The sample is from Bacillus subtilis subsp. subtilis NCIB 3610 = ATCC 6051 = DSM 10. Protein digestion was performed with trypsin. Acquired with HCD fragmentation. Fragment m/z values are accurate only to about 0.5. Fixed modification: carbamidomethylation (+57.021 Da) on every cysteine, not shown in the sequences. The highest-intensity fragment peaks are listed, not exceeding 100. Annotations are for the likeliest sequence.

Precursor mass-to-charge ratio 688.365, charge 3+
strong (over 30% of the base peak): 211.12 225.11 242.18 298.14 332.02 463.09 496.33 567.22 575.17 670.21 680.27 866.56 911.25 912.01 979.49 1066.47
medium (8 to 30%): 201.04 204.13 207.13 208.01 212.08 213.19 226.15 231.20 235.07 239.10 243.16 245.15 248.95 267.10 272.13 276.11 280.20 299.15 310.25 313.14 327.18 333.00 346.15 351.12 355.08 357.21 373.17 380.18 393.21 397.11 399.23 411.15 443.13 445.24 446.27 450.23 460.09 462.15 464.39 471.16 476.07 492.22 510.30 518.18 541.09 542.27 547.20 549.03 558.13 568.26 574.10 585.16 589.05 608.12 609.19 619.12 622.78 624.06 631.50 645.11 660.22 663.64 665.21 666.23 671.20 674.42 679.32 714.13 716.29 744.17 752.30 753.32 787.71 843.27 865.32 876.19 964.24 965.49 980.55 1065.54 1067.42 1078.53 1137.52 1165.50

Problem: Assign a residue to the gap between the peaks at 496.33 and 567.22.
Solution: The gap amounts to 70.89; the matching residue is alanine (A) at residue mass 71.04.

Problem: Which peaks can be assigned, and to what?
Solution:
399.23: y3 +SHR
496.33: y4 +P
567.22: y5 +A
680.27: y6 +I
866.56: y7 +W
979.49: y8 +L
1078.53: y9 +V
911.25: y16++
242.18: b2 +LQ
313.14: b3 +A
225.11: b2-NH3
568.26: y5 iso1
980.55: y8 iso1

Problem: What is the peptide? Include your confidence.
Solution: LQAYGSIDHVLWIAPSHR
Reliability: almost certain

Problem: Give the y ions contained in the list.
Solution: y3, y4, y5, y6, y7, y8, y9 and y16.